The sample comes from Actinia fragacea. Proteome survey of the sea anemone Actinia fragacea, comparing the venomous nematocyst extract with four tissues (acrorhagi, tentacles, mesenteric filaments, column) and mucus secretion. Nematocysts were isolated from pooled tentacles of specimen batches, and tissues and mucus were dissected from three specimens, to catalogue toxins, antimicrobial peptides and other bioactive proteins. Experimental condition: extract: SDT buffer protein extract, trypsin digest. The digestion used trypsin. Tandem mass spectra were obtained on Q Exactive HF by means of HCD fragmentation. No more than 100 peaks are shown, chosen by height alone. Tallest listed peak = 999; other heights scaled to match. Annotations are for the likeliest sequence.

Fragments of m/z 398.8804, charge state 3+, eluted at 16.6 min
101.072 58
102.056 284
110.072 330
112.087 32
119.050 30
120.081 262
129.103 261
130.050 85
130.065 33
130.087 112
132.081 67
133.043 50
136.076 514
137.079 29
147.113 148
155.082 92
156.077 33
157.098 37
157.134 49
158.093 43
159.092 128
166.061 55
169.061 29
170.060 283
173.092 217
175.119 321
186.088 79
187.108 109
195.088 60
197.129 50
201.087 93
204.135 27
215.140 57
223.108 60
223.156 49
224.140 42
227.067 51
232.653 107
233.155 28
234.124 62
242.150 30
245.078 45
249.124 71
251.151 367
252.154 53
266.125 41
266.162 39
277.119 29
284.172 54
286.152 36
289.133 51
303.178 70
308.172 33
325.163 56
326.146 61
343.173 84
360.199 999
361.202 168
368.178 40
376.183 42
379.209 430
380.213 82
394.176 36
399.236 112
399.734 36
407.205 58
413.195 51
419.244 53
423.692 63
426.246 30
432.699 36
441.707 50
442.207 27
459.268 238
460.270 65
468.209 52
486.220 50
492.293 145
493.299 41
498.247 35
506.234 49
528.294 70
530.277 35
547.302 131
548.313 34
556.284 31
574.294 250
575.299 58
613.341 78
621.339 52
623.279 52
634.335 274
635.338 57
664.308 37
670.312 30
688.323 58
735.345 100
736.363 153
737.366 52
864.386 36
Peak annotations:
175.119  y1 +R
303.178  y2 +Q
360.199  y3 +G
459.268  y4 +V
574.294  y5 +D
251.151  b2 +LH
379.209  b3 +Q
492.293  b4 +L
621.339  b5 +E
736.363  b6 +D
158.093  y1-NH3
286.152  y2-NH3
343.173  y3-NH3
556.284  y5-H2O
223.156  a2
486.220  int(QLED)
101.072  imm. Q
102.056  imm. E
110.072  imm. H
112.087  imm. R-NH3
252.154  b2 isotope
361.202  y3 isotope
380.213  b3 isotope
460.270  y4 isotope
493.299  b4 isotope
575.299  y5 isotope
737.366  b6 isotope
Assignment: LHQLEDVGQR (0.99)
PTMs: none; Share of listed intensity explained: 45%; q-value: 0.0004